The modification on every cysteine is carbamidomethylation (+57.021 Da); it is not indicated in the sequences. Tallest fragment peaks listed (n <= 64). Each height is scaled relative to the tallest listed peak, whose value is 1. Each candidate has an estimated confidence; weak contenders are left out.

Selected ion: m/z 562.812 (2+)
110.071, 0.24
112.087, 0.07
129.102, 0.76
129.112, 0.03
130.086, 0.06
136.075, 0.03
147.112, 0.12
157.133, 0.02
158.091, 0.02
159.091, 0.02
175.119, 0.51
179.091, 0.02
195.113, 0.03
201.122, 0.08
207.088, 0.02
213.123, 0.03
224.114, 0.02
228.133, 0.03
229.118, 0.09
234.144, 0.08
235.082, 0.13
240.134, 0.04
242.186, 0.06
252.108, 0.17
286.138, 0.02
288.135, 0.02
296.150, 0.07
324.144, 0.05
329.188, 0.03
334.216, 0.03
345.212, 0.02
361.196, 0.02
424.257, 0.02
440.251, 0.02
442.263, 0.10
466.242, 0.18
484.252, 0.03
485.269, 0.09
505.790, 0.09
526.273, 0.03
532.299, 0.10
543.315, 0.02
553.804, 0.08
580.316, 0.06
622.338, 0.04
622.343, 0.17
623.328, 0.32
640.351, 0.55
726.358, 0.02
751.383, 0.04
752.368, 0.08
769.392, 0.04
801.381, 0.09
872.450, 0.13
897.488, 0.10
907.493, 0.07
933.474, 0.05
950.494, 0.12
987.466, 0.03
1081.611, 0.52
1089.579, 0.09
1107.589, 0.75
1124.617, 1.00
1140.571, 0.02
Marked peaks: 112.09 [imm(R-NH3)] | 129.11 [imm(R)] | 158.09 [y1-NH3] | 175.12 [y1] | 228.13 [b2] | 466.24 [int PPRD] | 485.27 [b4] | 505.79 [y8++] | 526.27 [y4-NH3] | 553.80 [p-H2O++] | 622.34 [y5-H2O] | 623.33 [y5-NH3] | 640.35 [y5] | 751.38 [y6-H2O] | 752.37 [y6-NH3] | 769.39 [y6] | 897.49 [y7] | 933.47 [b8-NH3] | 950.49 [b8] | 1124.62 [p]
First choice: [Carbamyl]-ALKEPPRDR
Est. probability: 0.85
Also possible: another sequence or form (0.15)
Elemental formula: C47H81N17O15 | Monoisotopic mass: 1123.6098 Da | Matched intensity: 45% | Bond coverage: 5 of 8 | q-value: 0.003 | Protein: Large ribosomal subunit protein uL11 (RPL12, P30050) | Residues: 84-92 | Protein's organism: Homo sapiens | Order not fixed by the main ion series: P5-D8

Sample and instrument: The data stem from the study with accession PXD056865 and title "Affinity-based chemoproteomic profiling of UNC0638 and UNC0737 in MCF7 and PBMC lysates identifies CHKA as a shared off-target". The sample was sourced from Homo sapiens. Conditions of this sample: strain: peripheral blood mononuclear cells; material: whole cell lysate; extract: affinity pull-down on immobilised UNC0965 (biotinylated UNC0638). Digestion: trypsin. The instrument used was Q Exactive. The peak lists were processed by MaxQuant, which moves fragments of known charge to their 1+ m/z.